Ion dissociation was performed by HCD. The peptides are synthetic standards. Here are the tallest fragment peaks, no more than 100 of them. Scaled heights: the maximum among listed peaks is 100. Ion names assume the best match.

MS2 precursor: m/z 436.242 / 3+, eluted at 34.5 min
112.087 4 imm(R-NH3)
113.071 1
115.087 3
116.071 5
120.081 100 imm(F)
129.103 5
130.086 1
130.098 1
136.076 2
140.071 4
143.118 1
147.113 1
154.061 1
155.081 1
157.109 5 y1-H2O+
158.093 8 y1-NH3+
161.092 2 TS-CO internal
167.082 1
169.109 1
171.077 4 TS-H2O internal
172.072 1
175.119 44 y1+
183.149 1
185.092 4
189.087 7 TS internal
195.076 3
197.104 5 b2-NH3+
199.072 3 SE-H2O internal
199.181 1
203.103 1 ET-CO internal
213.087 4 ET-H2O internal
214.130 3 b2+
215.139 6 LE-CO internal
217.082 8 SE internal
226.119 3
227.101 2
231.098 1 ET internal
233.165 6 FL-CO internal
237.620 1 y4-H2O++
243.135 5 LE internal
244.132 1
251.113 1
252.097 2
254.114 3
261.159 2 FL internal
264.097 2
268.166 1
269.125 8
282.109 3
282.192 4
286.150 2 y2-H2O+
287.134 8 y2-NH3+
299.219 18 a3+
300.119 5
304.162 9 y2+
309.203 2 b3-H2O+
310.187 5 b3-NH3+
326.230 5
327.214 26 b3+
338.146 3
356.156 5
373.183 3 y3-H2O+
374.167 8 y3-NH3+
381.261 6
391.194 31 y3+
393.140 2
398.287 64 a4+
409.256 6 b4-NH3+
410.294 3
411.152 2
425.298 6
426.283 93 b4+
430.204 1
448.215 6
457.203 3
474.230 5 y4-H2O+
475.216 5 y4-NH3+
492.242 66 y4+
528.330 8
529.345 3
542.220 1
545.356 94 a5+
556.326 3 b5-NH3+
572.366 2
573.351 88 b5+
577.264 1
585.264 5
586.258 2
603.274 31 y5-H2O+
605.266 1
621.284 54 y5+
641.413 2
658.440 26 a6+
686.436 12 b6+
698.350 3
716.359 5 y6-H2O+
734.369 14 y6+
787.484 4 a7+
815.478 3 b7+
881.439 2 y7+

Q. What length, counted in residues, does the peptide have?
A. A total of 11 residues.

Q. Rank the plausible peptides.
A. RGIVFLETSER, 99%

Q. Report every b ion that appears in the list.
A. b2, b3, b4, b5, b6 and b7.

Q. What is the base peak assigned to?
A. m/z: 120.081 | Ion: imm(F) | Description: the immonium ion of phenylalanine

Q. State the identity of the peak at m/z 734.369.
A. The identity of the m/z 734.369 peak is y6+: the last 6 residues (LETSER), charge 1+.

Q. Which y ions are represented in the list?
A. y1, y2, y3, y4, y5, y6 and y7.